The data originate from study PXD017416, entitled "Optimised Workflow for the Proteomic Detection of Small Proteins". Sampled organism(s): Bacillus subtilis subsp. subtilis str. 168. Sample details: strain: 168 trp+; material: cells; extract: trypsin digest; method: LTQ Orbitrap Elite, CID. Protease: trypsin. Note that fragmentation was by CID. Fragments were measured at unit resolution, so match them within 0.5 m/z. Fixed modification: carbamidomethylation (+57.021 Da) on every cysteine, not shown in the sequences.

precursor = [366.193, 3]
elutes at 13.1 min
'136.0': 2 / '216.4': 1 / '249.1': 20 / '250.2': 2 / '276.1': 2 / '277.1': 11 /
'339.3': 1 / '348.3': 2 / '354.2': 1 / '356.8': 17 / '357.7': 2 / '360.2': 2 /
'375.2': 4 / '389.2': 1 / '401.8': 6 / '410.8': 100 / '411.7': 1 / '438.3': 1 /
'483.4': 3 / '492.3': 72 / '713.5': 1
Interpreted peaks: 375.2 y6++, 410.8 y7++, 492.3 y8++, 277.1 b2, 276.1 b5++, 401.8 y7-H2O++, 483.4 y8-H2O++, 249.1 a2, 136.0 imm(Y)
Leading candidate: IYATTDKER (0.99)
Calculated mass: 1095.5560 Da
Intensity explained: 87%
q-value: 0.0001
Measured neutral mass: 1095.557 Da
Stretches of unproven order: D6-R9